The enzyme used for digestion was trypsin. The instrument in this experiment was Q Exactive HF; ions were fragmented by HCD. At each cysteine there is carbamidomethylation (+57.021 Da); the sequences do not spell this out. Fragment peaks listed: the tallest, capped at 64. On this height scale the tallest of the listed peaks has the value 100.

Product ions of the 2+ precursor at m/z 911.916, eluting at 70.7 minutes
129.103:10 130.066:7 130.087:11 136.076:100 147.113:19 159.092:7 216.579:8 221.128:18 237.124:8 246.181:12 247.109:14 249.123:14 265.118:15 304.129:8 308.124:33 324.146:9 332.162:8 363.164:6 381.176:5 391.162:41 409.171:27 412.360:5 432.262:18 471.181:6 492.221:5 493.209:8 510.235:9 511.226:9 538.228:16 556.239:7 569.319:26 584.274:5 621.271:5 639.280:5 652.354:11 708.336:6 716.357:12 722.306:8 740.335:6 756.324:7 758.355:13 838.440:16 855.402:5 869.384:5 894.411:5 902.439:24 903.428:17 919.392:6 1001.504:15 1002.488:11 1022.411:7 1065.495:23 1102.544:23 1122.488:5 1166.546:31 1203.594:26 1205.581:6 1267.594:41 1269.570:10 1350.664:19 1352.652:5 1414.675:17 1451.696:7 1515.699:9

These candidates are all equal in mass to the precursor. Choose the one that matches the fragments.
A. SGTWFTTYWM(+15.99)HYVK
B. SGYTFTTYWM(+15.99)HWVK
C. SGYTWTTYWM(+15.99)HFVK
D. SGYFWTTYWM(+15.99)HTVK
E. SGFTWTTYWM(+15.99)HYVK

Candidate B: SGYTFTTYWM(+15.99)HWVK.

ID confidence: 0.98
Fragment matches:
129.103  y1-H2O
130.087  y1-NH3
136.076  immonium Y
147.113  y1
159.092  immonium W
221.128  internal TF-CO
237.124  internal YT-CO
246.181  y2
247.109  internal YT-H2O
249.123  internal TF
265.118  internal YT
308.124  b3
324.146  internal HW
381.176  a4
391.162  b4-H2O
409.171  b4
432.262  y3
471.181  internal WM(+15.99)H
538.228  b5-H2O
556.239  b5
569.319  y4
639.280  b6-H2O
652.354  y5-CH4SO
716.357  y5
740.335  b7-H2O
758.355  y11^2
838.440  y6-CH4SO
902.439  y6
1001.504  y7-CH4SO
1065.495  y7
1102.544  y8-CH4SO
1166.546  y8
1203.594  y9-CH4SO
1267.594  y9
1350.664  y10-CH4SO
1414.675  y10
1515.699  y11